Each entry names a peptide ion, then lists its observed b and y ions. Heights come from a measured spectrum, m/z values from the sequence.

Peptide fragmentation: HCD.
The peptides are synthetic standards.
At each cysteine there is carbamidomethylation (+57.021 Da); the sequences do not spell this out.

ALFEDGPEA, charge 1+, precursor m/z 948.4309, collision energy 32
(185.128,30) "b2",
(219.098,5) "y2",
(316.150,100) "y3",
(332.197,24) "b3",
(373.172,34) "y4",
(461.239,6) "b4",
(488.199,14) "y5",
(576.266,4) "b5",
(617.241,6) "y6",
(633.288,4) "b6",
(730.341,1) "b7",
(764.310,5) "y7",
(859.383,2) "b8"

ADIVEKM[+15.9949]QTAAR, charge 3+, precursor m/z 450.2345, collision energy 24
(175.119,2) "y1",
(187.071,13) "b2",
(246.156,2) "y2",
(300.155,14) "b3",
(317.193,8) "y3",
(399.224,3) "b4",
(411.219,16) "y7(2+)",
(418.241,7) "y4",
(475.740,51) "y8(2+)",
(516.755,8) "b9(2+)",
(525.274,100) "y9(2+)",
(528.266,1) "b5",
(546.299,5) "y5",
(581.816,52) "y10(2+)",
(639.330,22) "y11(2+)",
(693.335,7) "y6",
(821.430,2) "y7",
(950.472,2) "y8"

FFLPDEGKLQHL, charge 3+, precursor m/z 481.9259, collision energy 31
(132.102,17) "y1",
(269.161,12) "y2",
(295.144,35) "b2",
(348.214,3) "y6(2+)",
(397.219,5) "y3",
(408.228,4) "b3",
(412.735,4) "y7(2+)",
(470.248,4) "y8(2+)",
(518.775,100) "y9(2+)",
(575.317,30) "y10(2+)",
(638.398,3) "y5",
(648.851,2) "y11(2+)",
(695.420,8) "y6",
(824.462,8) "y7",
(939.489,10) "y8",
(1036.542,11) "y9"

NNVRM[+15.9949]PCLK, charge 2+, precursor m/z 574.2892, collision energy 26
(147.113,86) "y1",
(229.093,64) "b2",
(260.197,53) "y2",
(328.162,28) "b3",
(364.679,7) "b6(2+)",
(420.228,7) "y3",
(444.694,50) "b7(2+)",
(460.246,16) "y7(2+)",
(484.263,19) "b4",
(501.236,18) "b8(2+)",
(517.280,79) "y4",
(631.298,58) "b5",
(664.316,20) "y5",
(820.417,36) "y6",
(888.381,63) "b7",
(919.485,18) "y7",
(1001.466,100) "b8"

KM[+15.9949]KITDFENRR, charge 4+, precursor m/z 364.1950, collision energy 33
(175.119,29) "y1",
(223.135,35) "y3(2+)",
(276.138,15) "b2",
(287.656,8) "y4(2+)",
(331.220,1) "y2",
(361.191,100) "y5(2+)",
(393.547,3) "y9(3+)",
(404.233,5) "b3",
(418.704,52) "y6(2+)",
(445.263,2) "y3",
(469.228,80) "y7(2+)",
(525.770,51) "y8(2+)",
(574.306,2) "y4",
(589.817,7) "y9(2+)",
(836.401,1) "y6"

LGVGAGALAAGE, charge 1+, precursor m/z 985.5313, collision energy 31
(148.060,4) "y1",
(171.113,1) "b2",
(205.082,12) "y2",
(270.181,4) "b3",
(276.119,18) "y3",
(327.203,15) "b4",
(347.156,21) "y4",
(398.240,23) "b5",
(455.261,25) "b6",
(460.240,20) "y5",
(526.298,100) "b7",
(531.277,8) "y6",
(588.299,8) "y7",
(639.382,55) "b8",
(659.336,5) "y8",
(710.420,51) "b9",
(716.357,13) "y9",
(781.457,22) "b10",
(815.426,6) "y10",
(838.478,5) "b11",
(872.447,2) "y11"

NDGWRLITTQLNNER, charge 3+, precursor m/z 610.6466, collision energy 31
(175.119,18) "y1",
(230.077,46) "b2",
(266.627,2) "y4(2+)",
(287.099,7) "b3",
(304.162,8) "y2",
(315.143,6) "b5(2+)",
(323.169,5) "y5(2+)",
(371.685,11) "b6(2+)",
(387.199,4) "y6(2+)",
(418.204,19) "y3",
(428.227,5) "b7(2+)",
(437.723,6) "y7(2+)",
(478.751,7) "b8(2+)",
(488.246,2) "y8(2+)",
(529.275,4) "b9(2+)",
(532.247,97) "y4",
(593.304,12) "b10(2+)",
(629.279,13) "b5",
(645.331,100) "y5",
(649.846,1) "b11(2+)",
(679.381,13) "y11(2+)",
(742.363,26) "b6",
(772.421,13) "y12(2+)",
(773.390,49) "y6",
(800.931,76) "y13(2+)",
(855.447,27) "b7",
(858.445,22) "y14(2+)",
(874.438,27) "y7",
(956.495,12) "b8",
(975.485,28) "y8",
(1057.542,7) "b9",
(1088.569,1) "y9",
(1185.601,8) "b10"

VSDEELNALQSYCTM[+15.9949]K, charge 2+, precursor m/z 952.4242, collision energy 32
(147.113,11) "y1",
(187.108,14) "b2",
(294.148,29) "y2",
(302.135,29) "b3",
(395.196,44) "y3",
(431.177,30) "b4",
(555.227,64) "y4",
(560.220,32) "b5",
(673.304,17) "b6",
(718.290,44) "y5",
(787.347,14) "b7",
(805.322,100) "y6",
(858.384,30) "b8",
(859.374,2) "y14(2+)",
(933.380,67) "y7",
(971.468,2) "b9",
(1046.464,69) "y8",
(1099.527,6) "b10",
(1117.502,52) "y9",
(1231.545,64) "y10",
(1344.629,30) "y11",
(1473.671,12) "y12",
(1602.714,2) "y13"

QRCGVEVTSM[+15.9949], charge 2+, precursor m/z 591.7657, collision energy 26
(166.053,78) "y1",
(253.085,100) "y2",
(285.167,6) "b2",
(354.133,56) "y3",
(365.669,3) "b6(2+)",
(415.203,7) "b7(2+)",
(445.198,2) "b3",
(453.201,12) "y4",
(465.727,11) "b8(2+)",
(502.219,1) "b4",
(509.243,5) "b9(2+)",
(582.244,8) "y5",
(601.287,21) "b5",
(730.330,39) "b6",
(829.398,82) "b7",
(898.365,4) "y8",
(930.446,77) "b8",
(1017.478,42) "b9",
(1054.466,1) "y9"

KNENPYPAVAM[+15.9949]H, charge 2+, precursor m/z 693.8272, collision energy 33
(156.077,100) "y1",
(243.145,10) "b2",
(303.112,22) "y2",
(372.188,18) "b3",
(373.677,2) "b6(2+)",
(374.149,26) "y3",
(457.722,4) "b8(2+)",
(473.218,9) "y4",
(486.231,19) "b4",
(507.256,4) "b9(2+)",
(544.255,4) "y5",
(583.283,4) "b5",
(641.308,40) "y6",
(746.347,17) "b6",
(804.371,4) "y7",
(843.400,1) "b7",
(901.424,16) "y8",
(914.437,10) "b8",
(1013.505,8) "b9",
(1015.467,2) "y9",
(1084.542,8) "b10",
(1231.578,3) "b11",
(1258.552,1) "y11"

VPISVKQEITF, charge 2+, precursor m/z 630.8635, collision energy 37
(166.086,85) "y1",
(197.128,78) "b2",
(267.134,100) "y2",
(310.213,10) "b3",
(383.211,3) "y6(2+)",
(397.245,34) "b4",
(441.258,2) "b8(2+)",
(496.313,12) "b5",
(581.329,6) "y10(2+)",
(624.408,10) "b6",
(637.319,3) "y5",
(752.466,11) "b7",
(765.414,21) "y6",
(864.483,10) "y7",
(881.509,37) "b8",
(951.515,27) "y8",
(994.593,7) "b9",
(1064.599,9) "y9"

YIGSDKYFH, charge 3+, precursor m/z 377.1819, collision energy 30
(156.077,100) "y1",
(277.155,3) "b2",
(297.655,10) "y4(2+)",
(303.145,32) "y2",
(355.169,16) "y5(2+)",
(398.685,25) "y6(2+)",
(427.196,70) "y7(2+)",
(466.208,24) "y3",
(483.738,13) "y8(2+)",
(594.303,14) "y4",
(709.330,15) "y5",
(796.362,6) "y6",
(853.384,24) "y7"